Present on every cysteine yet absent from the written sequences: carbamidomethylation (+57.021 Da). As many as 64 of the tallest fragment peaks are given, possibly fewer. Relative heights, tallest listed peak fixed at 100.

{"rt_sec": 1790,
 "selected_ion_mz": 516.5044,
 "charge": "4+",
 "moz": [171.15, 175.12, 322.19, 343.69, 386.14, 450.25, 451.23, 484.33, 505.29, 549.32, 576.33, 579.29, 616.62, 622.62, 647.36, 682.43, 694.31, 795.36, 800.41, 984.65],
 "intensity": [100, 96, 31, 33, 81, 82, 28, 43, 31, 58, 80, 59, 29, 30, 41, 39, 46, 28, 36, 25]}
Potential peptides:
- VVDSERDGEYINHVFQR, highly likely, 90%
Error: +0.8 ppm | Intensity explained: 31% | Bond coverage: 3 of 16 | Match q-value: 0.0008 | Protein: Methyltransferase (CCNA_01748, A0A0H3C8W5) | Residues: 292-308 | Species: Caulobacter vibrioides | Measured neutral mass: 2061.988 Da
Annotated peaks: a2 171.15 | y1 175.12 | y5(2+) 343.69 | y3 450.25

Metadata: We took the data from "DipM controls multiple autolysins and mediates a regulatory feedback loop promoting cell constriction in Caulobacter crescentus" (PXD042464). Taxon: Caulobacter vibrioides. Experimental condition: strain: NA1000 derivative; material: cells; extract: anti-FLAG co-immunoprecipitation after formaldehyde crosslinking. Enzymatic digestion was performed using trypsin. Instrument and fragmentation method: Q Exactive Plus, HCD.